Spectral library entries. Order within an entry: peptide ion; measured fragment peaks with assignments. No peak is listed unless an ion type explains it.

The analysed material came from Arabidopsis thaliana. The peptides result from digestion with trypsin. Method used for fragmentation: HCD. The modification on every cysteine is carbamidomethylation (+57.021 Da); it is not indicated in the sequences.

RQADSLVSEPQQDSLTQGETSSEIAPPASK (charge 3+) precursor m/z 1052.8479
226.118	8	int(PQ)
266.149	4	int(APP)
315.129	4	int(QAD)
354.176	8	int(PQQ)
402.233	13	y_4
469.205	12	int(PQQD)
471.230	8	b_4
481.275	12	y_5-H2O
499.287	100	y_5
570.325	19	y_6
669.320	3	int(PQQDSL)
671.348	9	b_6
742.423	8	a_7
770.412	31	b_7
839.440	5	b_8-H2O
857.445	12	b_8
899.481	6	y_9
958.489	18	a_9
986.490	87	b_9
1087.563	11	y_11
1211.602	11	b_11
1273.625	18	y_13
1339.673	4	b_12
1454.676	12	b_13
1502.739	10	y_15
1654.821	8	b_15
Match probability: 0.99

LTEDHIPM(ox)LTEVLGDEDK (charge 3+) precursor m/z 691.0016
187.144	28	a_2
197.129	8	b_2-H2O
215.139	14	b_2
231.097	16	int(TE)
244.130	7	y_2-H2O
245.096	12	y_4-NH3 2+
262.140	30	y_2
286.139	12	int(LGD)
330.166	8	int(TEV)
364.126	8	int(EDH-H2O)
373.174	17	y_3-H2O
382.135	24	int(EDH)
391.182	17	y_3
417.127	9	int(GDED)
468.221	9	b_8-H2O 2+
477.225	28	b_8 2+
483.181	16	int(TEDH)
495.223	15	int(EDHI)
563.231	100	y_5
568.273	24	a_5
584.296	11	b_10 2+
596.268	60	b_5
676.315	89	y_6
681.356	19	a_6
709.352	85	b_6
775.384	52	y_7
904.422	40	y_8
953.444	44	b_8
1005.476	40	y_9
1118.555	16	y_10
1298.642	35	y_12-CH4SO
1362.649	19	y_12
Match probability: 0.99

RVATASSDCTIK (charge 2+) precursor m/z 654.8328
129.102	32	y_1-H2O
130.086	32	y_1-NH3
133.043	13	imm C(cam)
147.112	44	y_1
234.089	6	int(CT-CO)
242.185	6	y_2-H2O
260.198	18	y_2
262.084	7	int(CT)
327.214	7	b_3
328.182	8	b_7-H2O 2+
361.242	10	y_3
394.697	7	b_8 2+
428.268	10	b_4
499.300	18	b_5
521.276	12	y_4
586.328	15	b_6
645.829	10	prec-H2O 2+
646.324	22	prec-NH3 2+
673.363	12	b_7
771.357	10	b_8-NH3
788.390	100	b_8
948.423	21	b_9
1021.474	51	a_10
1031.457	34	b_10-H2O
1049.464	62	b_10
1134.552	39	y_11-H2O
1162.553	17	b_11
Match probability: 0.99

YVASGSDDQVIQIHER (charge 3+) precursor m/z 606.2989
159.076	4	int(AS)
171.113	3	int(VA)
175.119	13	y_1
203.066	2	int(SD)
235.144	100	a_2
244.093	6	int(DQ)
263.140	24	b_2
304.162	10	y_2
334.175	4	b_3
347.121	5	int(SGSD)
375.115	3	int(GSDD)
424.194	9	y_3-NH3
441.221	34	y_3
503.280	5	y_8-NH3 2+
554.306	26	y_4
664.350	5	y_5-H2O
665.338	7	y_5-NH3
682.364	59	y_5
778.422	5	y_6-NH3
795.448	79	y_6
877.488	4	y_7-NH3
894.517	39	y_7
1005.544	11	y_8-NH3
1022.578	21	y_8
1137.597	16	y_9
1252.625	13	y_10
1396.693	6	y_12
Match probability: 0.99

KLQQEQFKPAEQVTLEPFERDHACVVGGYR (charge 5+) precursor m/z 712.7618
169.097	4	int(PA)
173.128	4	int(VT-CO)
175.119	4	y_1
187.143	5	int(TL-CO)
201.122	7	int(VT)
215.139	6	int(TL)
242.188	5	b_2
298.140	7	int(PAE)
452.226	20	y_4
525.265	6	int(PAEQV)
551.294	23	y_5
554.932	19	y_14 3+
627.339	6	b_5
645.305	14	y_11 2+
650.358	15	y_6
709.833	6	y_12 2+
719.373	5	b_12-H2O 2+
719.865	6	b_12-NH3 2+
728.380	18	b_12 2+
755.414	8	b_6
777.915	7	b_13 2+
783.365	10	y_13 2+
810.391	14	y_7
819.438	10	b_14-H2O 2+
819.928	7	b_14-NH3 2+
822.898	7	y_14-H2O 2+
823.384	12	y_14-NH3 2+
828.442	5	b_14 2+
831.896	100	y_14 2+
881.420	6	y_8
885.435	6	b_7-NH3
887.421	10	y_15-H2O 2+
887.909	9	y_15-NH3 2+
896.416	27	y_15 2+
902.469	16	b_7
952.956	18	y_16 2+
1003.482	32	y_17 2+
1018.490	13	y_9
1030.563	9	b_8
1053.013	13	y_18 2+
1327.685	5	b_11
Match probability: 0.99